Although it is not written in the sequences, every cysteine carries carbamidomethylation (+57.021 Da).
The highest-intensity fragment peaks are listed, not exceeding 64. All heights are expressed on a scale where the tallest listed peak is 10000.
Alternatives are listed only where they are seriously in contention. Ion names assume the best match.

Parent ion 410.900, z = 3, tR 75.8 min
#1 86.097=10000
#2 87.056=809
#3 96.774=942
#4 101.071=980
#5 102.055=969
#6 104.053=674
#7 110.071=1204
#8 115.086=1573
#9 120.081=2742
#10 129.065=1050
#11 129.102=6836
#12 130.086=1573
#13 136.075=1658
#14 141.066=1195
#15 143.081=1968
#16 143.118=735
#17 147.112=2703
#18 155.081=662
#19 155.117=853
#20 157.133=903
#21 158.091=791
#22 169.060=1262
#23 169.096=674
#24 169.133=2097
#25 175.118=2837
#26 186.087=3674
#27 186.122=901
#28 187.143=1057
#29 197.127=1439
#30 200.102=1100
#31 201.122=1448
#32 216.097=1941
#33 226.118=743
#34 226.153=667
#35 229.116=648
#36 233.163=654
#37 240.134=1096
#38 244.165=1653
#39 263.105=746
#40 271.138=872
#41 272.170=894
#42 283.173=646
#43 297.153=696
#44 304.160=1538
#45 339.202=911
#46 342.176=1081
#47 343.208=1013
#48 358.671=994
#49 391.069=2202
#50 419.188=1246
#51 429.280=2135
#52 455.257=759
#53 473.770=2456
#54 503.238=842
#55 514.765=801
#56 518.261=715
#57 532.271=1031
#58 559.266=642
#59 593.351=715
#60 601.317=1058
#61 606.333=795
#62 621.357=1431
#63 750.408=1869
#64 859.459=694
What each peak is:
* 147.112 = y1
* 244.165 = y2
* 750.408 = y6
* 473.770 = y8^2
* 186.087 = b2
* 129.102 = y1-H2O
* 130.086 = y1-NH3
* 226.153 = y2-H2O
* 169.060 = b2-NH3
* 158.091 = a2
* 87.056 = Imm-N
* 136.075 = Imm-Y
Best hit: ANVPVNTYKPK
Posterior probability: 0.99
Next best: none
Modified residues: none | Elemental formula: C56H91N15O16 | Monoisotopic mass: 1229.6768 Da | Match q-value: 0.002 | Precursor neutral mass: 1229.678 Da | Termini: one end was not made by the enzyme

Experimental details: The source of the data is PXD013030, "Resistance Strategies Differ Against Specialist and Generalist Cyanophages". Recorded for this sample: organism: Synechococcus; treatment: cyanophage infection. The proteins underwent trypsin digestion. These are HCD spectra acquired on Q Exactive.